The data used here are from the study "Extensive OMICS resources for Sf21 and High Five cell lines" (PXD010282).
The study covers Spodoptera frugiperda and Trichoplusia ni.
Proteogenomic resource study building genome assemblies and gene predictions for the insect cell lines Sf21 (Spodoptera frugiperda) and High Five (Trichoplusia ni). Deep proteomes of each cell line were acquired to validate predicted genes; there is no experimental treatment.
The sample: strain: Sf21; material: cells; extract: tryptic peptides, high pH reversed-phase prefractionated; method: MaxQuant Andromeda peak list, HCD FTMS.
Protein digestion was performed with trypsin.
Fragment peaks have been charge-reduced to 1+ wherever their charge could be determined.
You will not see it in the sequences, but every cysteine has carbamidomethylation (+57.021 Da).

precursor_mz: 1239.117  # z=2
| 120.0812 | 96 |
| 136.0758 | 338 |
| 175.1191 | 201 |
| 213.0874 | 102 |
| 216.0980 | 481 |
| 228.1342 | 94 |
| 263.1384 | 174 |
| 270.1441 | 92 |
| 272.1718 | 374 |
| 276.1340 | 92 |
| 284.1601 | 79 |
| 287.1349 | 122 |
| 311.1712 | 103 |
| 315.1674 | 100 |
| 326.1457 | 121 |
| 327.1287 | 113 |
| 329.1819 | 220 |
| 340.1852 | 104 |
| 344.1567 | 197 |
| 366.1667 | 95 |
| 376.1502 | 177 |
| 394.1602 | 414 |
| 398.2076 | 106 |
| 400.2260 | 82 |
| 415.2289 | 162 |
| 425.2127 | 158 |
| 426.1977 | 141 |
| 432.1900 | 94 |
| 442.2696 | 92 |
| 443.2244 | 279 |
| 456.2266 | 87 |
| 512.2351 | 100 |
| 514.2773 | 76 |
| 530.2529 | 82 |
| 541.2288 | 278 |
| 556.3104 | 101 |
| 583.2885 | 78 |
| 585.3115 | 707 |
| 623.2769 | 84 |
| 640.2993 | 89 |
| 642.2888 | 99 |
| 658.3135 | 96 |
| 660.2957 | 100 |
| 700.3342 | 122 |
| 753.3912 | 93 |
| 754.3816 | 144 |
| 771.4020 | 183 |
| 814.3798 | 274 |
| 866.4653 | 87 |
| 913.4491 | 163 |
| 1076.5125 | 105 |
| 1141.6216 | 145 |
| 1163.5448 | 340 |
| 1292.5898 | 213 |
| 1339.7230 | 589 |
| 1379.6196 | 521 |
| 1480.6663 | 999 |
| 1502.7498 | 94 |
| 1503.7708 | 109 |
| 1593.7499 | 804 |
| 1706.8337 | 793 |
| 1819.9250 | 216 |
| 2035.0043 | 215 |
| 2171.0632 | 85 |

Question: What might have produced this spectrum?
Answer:
  SQAGVSQIIITSESYVNDANQPR 99%

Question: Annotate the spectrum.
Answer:
imm Y	136.0758
y1	175.1191
b2	216.0980
int. AGV	228.1342
int. YV	263.1384
y2	272.1718
b3	287.1349
int. SQI-H2O	311.1712
int. VSQ	315.1674
b4-H2O	326.1457
b4-NH3	327.1287
int. SQI	329.1819
b4	344.1567
y3	400.2260
a5	415.2289
b5-H2O	425.2127
b5-NH3	426.1977
int. SQII	442.2696
b5	443.2244
y4	514.2773
b6	530.2529
y5	585.3115
b7-H2O	640.2993
b7	658.3135
y6	700.3342
b8-H2O	753.3912
b8	771.4020
y7	814.3798
b9-H2O	866.4653
y8	913.4491
y9	1076.5125
y10	1163.5448
y11	1292.5898
y12	1379.6196
y13	1480.6663
y14	1593.7499
y15	1706.8337
y16	1819.9250
y18	2035.0043

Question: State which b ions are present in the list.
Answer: b2, b3, b4, b5, b6, b7 and b8.

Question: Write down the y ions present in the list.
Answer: y1, y2, y3, y4, y5, y6, y7, y8, y9, y10, y11, y12, y13, y14, y15, y16 and y18.

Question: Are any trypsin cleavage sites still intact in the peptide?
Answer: No.